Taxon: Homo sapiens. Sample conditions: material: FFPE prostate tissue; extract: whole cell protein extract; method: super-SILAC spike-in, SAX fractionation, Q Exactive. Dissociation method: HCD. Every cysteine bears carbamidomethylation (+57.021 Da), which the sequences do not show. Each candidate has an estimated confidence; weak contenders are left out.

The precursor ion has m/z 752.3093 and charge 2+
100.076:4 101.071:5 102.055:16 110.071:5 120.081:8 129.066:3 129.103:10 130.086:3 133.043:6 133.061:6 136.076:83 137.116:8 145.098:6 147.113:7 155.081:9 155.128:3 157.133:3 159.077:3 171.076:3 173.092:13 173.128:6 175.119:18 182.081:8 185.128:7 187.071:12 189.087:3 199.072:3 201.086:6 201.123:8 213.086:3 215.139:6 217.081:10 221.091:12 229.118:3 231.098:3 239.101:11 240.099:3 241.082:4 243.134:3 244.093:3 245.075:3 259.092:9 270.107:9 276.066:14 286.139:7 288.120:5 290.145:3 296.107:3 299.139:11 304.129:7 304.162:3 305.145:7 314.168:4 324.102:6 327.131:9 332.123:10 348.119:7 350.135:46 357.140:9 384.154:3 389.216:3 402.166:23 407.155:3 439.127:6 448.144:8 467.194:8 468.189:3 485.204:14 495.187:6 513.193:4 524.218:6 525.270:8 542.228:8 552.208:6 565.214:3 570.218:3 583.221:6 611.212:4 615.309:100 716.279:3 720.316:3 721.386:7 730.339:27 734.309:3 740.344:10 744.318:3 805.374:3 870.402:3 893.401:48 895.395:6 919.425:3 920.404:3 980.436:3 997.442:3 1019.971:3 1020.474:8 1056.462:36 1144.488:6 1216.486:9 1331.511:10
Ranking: {"ATDCYYDPEVDR": 0.99}
PTMs: only the fixed ones; Calculated mass: 1502.5984 Da; Observed mass: 1502.604 Da
Peak identities: 102.055 imm E; 133.043 imm C(cam); 136.076 imm Y; 145.098 a2+; 155.081 b2-H2O+; 173.092 b2+; 175.119 y1+; 189.087 internal TD-CO; 199.072 internal TD-H2O; 201.123 internal EV-CO; 213.086 internal DP; 217.081 internal TD; 229.118 internal EV; 270.107 b3-H2O+; 276.066 internal DC; 288.120 b3+; 290.145 y2+; 296.107 internal CY-CO; 299.139 internal YY-CO; 324.102 internal CY; 327.131 internal YY; 389.216 y3+; 439.127 internal DCY; 448.144 b4+; 583.221 a5+; 611.212 b5+; 615.309 y5+; 730.339 y6+; 893.401 y7+; 1056.462 y8+; 1216.486 y9+; 1331.511 y10+